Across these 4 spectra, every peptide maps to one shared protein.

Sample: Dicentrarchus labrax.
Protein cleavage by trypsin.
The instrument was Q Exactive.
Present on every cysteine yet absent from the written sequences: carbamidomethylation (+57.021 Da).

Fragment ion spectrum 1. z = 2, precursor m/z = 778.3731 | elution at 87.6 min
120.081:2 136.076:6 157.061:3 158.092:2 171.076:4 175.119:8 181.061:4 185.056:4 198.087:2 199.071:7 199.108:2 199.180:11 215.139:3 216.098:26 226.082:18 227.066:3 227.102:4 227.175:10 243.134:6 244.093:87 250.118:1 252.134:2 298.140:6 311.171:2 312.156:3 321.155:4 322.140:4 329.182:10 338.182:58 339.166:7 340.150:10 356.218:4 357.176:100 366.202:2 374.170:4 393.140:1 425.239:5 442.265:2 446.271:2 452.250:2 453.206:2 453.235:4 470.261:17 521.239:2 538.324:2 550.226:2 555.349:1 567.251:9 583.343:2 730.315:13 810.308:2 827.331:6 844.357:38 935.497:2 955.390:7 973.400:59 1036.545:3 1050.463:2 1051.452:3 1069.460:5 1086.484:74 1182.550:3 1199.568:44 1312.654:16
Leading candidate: NELLLENYNDYR (confidence 0.99)
Fragment ions:
| m/z | ion |
|---|---|
| 136.08 | Imm-Y |
| 158.09 | y1-NH3 |
| 175.12 | y1 |
| 199.18 | LL-CO internal |
| 215.14 | EL-CO internal |
| 216.10 | a2 |
| 226.08 | b2-H2O |
| 227.07 | b2-NH3 |
| 227.18 | LL internal |
| 243.13 | EL internal |
| 244.09 | b2 |
| 321.16 | y2-NH3 |
| 329.18 | a3 |
| 338.18 | y2 |
| 339.17 | b3-H2O |
| 340.15 | b3-NH3 |
| 356.22 | ELL internal |
| 357.18 | b3 |
| 393.14 | YND internal |
| 442.27 | a4 |
| 452.25 | b4-H2O |
| 453.21 | y3 |
| 453.24 | b4-NH3 |
| 470.26 | b4 |
| 550.23 | y4-NH3 |
| 555.35 | a5 |
| 567.25 | y4 |
| 583.34 | b5 |
| 730.32 | y5 |
| 827.33 | y6-NH3 |
| 844.36 | y6 |
| 955.39 | y7-H2O |
| 973.40 | y7 |
| 1069.46 | y8-NH3 |
| 1086.48 | y8 |
| 1182.55 | y9-NH3 |
| 1199.57 | y9 |
| 1312.65 | y10 |

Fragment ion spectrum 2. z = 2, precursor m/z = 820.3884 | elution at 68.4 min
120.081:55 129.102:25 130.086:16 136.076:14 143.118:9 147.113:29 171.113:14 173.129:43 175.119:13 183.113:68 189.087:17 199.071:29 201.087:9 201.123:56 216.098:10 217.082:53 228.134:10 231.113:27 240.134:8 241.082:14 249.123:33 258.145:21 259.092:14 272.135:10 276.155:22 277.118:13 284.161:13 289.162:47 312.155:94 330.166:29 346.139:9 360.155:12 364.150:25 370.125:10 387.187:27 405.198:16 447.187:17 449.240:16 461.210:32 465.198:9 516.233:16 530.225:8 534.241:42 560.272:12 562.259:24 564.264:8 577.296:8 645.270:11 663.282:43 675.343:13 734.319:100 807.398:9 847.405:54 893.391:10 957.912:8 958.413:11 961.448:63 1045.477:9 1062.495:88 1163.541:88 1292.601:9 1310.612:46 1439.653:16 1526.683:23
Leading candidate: ISEFTTNLAEEEEK (confidence 0.99)
Fragment ions:
| m/z | ion |
|---|---|
| 120.08 | Imm-F |
| 129.10 | y1-H2O |
| 130.09 | y1-NH3 |
| 147.11 | y1 |
| 173.13 | a2 |
| 183.11 | b2-H2O |
| 189.09 | SE-CO internal |
| 199.07 | SE-H2O internal |
| 201.09 | AE internal |
| 201.12 | b2 |
| 216.10 | TN internal |
| 217.08 | SE internal |
| 228.13 | NL internal |
| 231.11 | FT-H2O internal |
| 241.08 | EE-H2O internal |
| 249.12 | FT internal |
| 258.15 | y2-H2O |
| 259.09 | EE internal |
| 276.16 | y2 |
| 277.12 | EF internal |
| 312.16 | b3-H2O |
| 330.17 | b3 |
| 346.14 | SEF-H2O internal |
| 364.15 | SEF internal |
| 387.19 | y3-H2O |
| 405.20 | y3 |
| 465.20 | SEFT internal |
| 516.23 | y4-H2O |
| 534.24 | y4 |
| 560.27 | b5-H2O |
| 645.27 | y5-H2O |
| 663.28 | y5 |
| 734.32 | y6 |
| 847.41 | y7 |
| 961.45 | y8 |
| 1045.48 | y9-NH3 |
| 1062.50 | y9 |
| 1163.54 | y10 |
| 1292.60 | y11-H2O |
| 1310.61 | y11 |
| 1439.65 | y12 |
| 1526.68 | y13 |

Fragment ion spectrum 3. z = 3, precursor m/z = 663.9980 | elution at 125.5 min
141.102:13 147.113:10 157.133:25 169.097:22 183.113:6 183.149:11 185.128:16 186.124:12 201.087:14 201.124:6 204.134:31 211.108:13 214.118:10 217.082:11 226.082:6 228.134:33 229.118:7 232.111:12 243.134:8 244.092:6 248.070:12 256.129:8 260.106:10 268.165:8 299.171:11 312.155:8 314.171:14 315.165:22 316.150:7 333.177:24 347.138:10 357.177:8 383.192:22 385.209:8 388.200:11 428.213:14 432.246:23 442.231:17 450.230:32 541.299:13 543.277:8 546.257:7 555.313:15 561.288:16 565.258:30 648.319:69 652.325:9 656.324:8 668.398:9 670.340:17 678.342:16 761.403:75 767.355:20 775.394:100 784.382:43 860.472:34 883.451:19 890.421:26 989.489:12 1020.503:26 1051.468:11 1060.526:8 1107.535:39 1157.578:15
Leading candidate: VQAELENVSCVLSEVEGK (confidence 0.99)
Fragment ions:
| m/z | ion |
|---|---|
| 147.11 | y1 |
| 183.11 | LS-H2O internal |
| 186.12 | y2-H2O |
| 201.09 | AE internal |
| 201.12 | LS internal |
| 204.13 | y2 |
| 211.11 | b2-NH3 |
| 214.12 | NV internal |
| 217.08 | SE internal |
| 226.08 | EN-H2O internal |
| 228.13 | b2 |
| 229.12 | EV internal |
| 232.11 | CV-CO internal |
| 243.13 | EL internal |
| 244.09 | EN internal |
| 248.07 | SC internal |
| 260.11 | CV internal |
| 299.17 | b3 |
| 314.17 | AEL internal |
| 315.17 | y3-H2O |
| 316.15 | y3-NH3 |
| 333.18 | y3 |
| 347.14 | VSC internal |
| 357.18 | LEN internal |
| 428.21 | b4 |
| 432.25 | y4 |
| 442.23 | QAEL internal |
| 541.30 | b5 |
| 543.28 | y5-H2O |
| 561.29 | y5 |
| 648.32 | y6 |
| 652.33 | b6-H2O |
| 670.34 | b6 |
| 761.40 | y7 |
| 767.36 | b7-NH3 |
| 784.38 | b7 |
| 860.47 | y8 |
| 883.45 | b8 |
| 1020.50 | y9 |
| 1107.54 | y10 |
Another precursor seems to contribute: AIAELGIYPAVDPLDSTSR [z=3] - b2 185.13, b4 385.21, y4 450.23, b6 555.31, y5 565.26, b7 668.40, y6 678.34, y7 775.39, y8 890.42, y9 989.49, y10 1060.53, y11 1157.58

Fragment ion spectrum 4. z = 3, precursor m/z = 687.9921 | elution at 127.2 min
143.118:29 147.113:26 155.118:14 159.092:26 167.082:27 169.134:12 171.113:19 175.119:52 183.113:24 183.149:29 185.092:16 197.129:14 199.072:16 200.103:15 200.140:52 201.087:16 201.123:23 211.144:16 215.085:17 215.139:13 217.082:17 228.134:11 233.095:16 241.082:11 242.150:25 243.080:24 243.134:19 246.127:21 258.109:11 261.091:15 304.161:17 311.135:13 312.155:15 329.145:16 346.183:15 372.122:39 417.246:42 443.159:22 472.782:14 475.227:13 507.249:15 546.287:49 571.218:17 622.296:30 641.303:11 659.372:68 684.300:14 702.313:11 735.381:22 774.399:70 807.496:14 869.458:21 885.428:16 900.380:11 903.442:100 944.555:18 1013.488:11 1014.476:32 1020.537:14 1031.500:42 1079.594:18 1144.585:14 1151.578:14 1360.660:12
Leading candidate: EMEAQLSELQEDLELER (confidence 0.99)
Fragment ions:
| m/z | ion |
|---|---|
| 175.12 | y1 |
| 183.11 | LS-H2O internal |
| 199.07 | SE-H2O internal |
| 200.10 | AQ internal |
| 201.09 | EA internal |
| 201.12 | LS internal |
| 215.14 | EL-CO internal |
| 217.08 | SE internal |
| 233.10 | a2 |
| 242.15 | QL internal |
| 243.08 | b2-H2O |
| 243.13 | EL internal |
| 258.11 | QE internal |
| 261.09 | b2 |
| 304.16 | y2 |
| 311.14 | EAQ-H2O internal |
| 329.15 | EAQ internal |
| 372.12 | b3-H2O |
| 417.25 | y3 |
| 443.16 | b4-H2O |
| 507.25 | y8-H2O^2+ |
| 546.29 | y4 |
| 571.22 | b5-H2O |
| 659.37 | y5 |
| 684.30 | b6-H2O |
| 702.31 | b6 |
| 774.40 | y6 |
| 885.43 | y7-H2O |
| 900.38 | b8-H2O |
| 903.44 | y7 |
| 1013.49 | y8-H2O |
| 1014.48 | y8-NH3 |
| 1031.50 | y8 |
| 1144.59 | y9 |
| 1360.66 | y11 |

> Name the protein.
Myosin-9 (LOC127357124, A0A8C4IEE6).